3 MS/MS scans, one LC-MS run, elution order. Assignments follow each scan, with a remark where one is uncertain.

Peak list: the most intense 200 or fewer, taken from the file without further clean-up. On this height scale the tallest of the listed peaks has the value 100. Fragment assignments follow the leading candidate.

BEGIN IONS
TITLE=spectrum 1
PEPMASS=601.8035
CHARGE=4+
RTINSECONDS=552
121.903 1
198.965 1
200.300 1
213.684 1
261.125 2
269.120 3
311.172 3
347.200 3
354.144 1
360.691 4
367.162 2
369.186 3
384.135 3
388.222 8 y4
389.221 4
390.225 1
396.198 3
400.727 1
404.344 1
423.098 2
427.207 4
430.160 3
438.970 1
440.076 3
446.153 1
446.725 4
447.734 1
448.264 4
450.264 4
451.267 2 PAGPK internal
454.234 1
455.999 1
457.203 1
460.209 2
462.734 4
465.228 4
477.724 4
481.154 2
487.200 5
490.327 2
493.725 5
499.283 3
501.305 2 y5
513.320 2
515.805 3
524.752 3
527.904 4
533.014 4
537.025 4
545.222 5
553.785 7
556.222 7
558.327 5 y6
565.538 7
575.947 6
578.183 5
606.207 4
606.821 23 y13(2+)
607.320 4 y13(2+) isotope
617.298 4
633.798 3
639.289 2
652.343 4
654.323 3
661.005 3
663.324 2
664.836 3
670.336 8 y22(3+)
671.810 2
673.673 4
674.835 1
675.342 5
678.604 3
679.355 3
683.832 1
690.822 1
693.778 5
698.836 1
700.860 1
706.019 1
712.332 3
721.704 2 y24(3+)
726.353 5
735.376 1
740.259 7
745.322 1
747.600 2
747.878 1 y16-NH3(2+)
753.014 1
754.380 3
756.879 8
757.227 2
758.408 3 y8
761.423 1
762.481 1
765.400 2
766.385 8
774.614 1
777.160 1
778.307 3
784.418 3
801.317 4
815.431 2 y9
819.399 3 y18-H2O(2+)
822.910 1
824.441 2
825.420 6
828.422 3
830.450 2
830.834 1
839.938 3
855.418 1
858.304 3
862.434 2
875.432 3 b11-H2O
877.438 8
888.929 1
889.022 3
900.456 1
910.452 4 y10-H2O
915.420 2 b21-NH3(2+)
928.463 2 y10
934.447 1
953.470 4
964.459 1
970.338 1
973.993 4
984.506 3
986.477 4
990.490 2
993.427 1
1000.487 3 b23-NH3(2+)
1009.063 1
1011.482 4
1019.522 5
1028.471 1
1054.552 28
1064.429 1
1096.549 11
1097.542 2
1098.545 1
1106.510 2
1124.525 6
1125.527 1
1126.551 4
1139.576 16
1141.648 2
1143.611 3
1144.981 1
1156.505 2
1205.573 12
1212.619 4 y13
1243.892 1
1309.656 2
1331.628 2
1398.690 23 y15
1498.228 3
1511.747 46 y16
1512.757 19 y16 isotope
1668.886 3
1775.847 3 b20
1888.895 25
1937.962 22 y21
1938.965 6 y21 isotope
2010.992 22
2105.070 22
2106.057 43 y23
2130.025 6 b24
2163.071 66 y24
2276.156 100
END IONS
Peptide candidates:
1) GSPGPAGPKGSP[+15.9949]GEAGRP[+15.9949]GEAGLP[+15.9949]GAK (prob. 70%)

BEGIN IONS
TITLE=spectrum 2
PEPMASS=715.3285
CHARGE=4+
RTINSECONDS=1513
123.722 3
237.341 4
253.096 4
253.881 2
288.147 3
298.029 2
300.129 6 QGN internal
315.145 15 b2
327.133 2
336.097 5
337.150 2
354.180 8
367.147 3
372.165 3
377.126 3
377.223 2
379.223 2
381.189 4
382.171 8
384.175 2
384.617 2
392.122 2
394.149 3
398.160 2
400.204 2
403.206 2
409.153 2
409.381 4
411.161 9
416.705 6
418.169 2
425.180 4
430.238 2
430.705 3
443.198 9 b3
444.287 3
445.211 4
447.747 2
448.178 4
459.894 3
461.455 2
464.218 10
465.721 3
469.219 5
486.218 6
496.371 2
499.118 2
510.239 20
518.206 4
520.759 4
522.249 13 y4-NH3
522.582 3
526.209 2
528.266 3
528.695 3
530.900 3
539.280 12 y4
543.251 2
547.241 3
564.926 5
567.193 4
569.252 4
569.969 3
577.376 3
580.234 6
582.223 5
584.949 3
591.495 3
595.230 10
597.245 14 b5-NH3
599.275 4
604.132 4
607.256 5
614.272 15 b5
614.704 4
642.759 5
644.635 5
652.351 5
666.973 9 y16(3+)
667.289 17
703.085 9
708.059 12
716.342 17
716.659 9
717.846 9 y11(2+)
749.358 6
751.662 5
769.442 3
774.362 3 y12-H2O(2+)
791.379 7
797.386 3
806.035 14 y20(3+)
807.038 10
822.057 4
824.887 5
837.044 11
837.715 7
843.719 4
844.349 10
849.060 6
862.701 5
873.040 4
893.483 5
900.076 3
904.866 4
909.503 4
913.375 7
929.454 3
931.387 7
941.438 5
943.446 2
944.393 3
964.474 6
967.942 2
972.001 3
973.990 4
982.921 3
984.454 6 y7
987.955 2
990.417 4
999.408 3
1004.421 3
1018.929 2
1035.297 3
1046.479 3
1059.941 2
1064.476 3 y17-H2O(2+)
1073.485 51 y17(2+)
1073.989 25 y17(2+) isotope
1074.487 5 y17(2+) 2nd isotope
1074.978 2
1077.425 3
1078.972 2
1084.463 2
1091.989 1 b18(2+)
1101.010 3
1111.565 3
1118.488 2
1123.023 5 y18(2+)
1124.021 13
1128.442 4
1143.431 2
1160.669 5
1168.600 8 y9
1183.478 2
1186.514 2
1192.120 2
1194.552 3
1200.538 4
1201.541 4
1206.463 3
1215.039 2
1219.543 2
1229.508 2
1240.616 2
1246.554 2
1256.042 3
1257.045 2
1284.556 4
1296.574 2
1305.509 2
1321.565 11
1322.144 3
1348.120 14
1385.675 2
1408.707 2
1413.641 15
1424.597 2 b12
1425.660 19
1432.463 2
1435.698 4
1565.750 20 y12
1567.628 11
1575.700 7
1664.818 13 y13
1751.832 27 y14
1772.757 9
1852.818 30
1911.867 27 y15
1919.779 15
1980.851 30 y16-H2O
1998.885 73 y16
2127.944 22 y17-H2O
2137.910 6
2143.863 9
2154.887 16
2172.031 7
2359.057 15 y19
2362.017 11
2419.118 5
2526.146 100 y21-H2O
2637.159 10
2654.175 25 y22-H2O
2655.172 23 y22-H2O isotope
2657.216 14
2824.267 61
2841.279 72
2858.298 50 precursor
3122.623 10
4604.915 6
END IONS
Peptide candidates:
1) WQQGNVFSC[+57.0215]SVMHEALH[+57.0215]NHYTQK (prob. 35%)
2) WQQGNVFSC[+57.0215]SVMHEALHNH[+57.0215]YTQK (prob. 35%)

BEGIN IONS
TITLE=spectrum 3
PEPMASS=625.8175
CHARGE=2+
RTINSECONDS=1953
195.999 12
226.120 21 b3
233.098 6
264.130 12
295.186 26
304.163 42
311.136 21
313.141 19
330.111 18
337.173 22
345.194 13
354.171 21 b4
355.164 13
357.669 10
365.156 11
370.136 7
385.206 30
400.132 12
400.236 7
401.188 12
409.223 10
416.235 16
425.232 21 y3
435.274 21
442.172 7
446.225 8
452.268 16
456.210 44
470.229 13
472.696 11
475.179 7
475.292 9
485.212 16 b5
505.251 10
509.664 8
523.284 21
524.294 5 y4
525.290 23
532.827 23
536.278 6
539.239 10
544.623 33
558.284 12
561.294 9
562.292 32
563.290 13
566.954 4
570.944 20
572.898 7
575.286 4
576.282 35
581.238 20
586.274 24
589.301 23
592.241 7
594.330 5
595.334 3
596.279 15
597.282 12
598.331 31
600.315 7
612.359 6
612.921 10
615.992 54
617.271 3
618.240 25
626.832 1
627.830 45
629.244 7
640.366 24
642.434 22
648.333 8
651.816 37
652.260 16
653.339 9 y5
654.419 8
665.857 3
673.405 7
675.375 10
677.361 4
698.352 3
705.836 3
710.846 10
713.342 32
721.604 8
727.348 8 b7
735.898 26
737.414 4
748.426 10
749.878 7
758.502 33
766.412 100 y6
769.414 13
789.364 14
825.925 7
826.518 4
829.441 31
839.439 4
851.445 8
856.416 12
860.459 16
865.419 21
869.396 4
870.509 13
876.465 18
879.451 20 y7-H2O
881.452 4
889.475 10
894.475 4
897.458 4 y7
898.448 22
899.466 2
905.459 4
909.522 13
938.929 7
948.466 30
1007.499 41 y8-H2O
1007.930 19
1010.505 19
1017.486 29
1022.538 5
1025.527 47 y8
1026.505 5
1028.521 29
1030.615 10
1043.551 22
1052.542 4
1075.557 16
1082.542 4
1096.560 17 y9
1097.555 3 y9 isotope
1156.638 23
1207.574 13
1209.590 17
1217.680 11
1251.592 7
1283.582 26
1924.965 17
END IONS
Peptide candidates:
1) AT[-18.0106]AQMLEVMFK (prob. 80%)

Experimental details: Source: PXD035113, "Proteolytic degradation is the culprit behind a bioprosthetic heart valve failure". The biological material was derived from Homo sapiens. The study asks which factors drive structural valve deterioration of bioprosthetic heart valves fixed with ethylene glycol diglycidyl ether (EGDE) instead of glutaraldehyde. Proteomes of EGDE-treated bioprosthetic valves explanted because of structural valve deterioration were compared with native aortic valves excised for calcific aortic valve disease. Proteolysis: trypsin. Data acquired on maXis.